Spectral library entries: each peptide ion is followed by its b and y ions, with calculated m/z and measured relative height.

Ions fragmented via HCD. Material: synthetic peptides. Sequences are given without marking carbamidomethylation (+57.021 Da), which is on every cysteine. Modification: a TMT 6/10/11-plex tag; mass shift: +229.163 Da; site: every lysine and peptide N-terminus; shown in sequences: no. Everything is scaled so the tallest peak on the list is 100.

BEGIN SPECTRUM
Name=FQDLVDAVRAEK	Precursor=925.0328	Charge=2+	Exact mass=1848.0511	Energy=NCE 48
m/e, Height, assignment
376.276, 40, y1
377.239, 40, b1
451.785, 5, y6++
505.297, 26, b2
576.355, 21, y3
620.324, 100, b3
732.457, 3, y4
733.408, 24, b4
831.525, 3, y5
832.477, 7, b5
902.562, 24, y6
947.504, 25, b6
1017.589, 2, y7
1018.541, 6, b7
1117.609, 3, b8
1229.741, 6, y9
END SPECTRUM

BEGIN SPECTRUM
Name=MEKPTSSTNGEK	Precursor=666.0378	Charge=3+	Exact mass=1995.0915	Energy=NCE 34
m/e, Height, assignment
361.211, 22, b1
376.276, 57, y1
424.259, 100, b3++
472.786, 6, b4++
490.253, 39, b2
505.318, 10, y2
523.309, 27, b5++
562.340, 43, y3
566.825, 43, b6++
575.301, 4, y9++
610.341, 35, b7++
660.865, 33, b8++
676.383, 35, y4
717.887, 35, b9++
746.398, 22, b10++
753.930, 49, y10++
777.430, 33, y5
810.919, 27, b11++
818.451, 31, y11++
847.511, 14, b3
864.462, 33, y6
951.494, 20, y7
1149.595, 39, y9
END SPECTRUM

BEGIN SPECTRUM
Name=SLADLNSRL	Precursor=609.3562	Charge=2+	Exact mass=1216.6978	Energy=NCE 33
m/e, Height, assignment
132.102, 3, y1
288.203, 1, y2
317.202, 13, b1
375.235, 3, y3
430.286, 10, b2
489.278, 13, y4
501.323, 11, b3
543.809, 37, b8++
602.362, 86, y5
616.350, 100, b4
717.389, 4, y6
729.434, 14, b5
788.426, 7, y7
843.477, 10, b6
901.510, 9, y8
930.509, 4, b7
END SPECTRUM

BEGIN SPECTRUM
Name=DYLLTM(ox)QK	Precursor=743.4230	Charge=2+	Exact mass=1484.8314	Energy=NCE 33
m/e, Height, assignment
345.197, 85, b1
376.276, 50, y1
504.334, 33, y2
508.260, 66, b2
621.345, 100, b3
651.370, 19, y3
752.417, 27, y4
835.476, 40, b5
865.501, 22, y5
978.586, 11, y6
1141.649, 20, y7
END SPECTRUM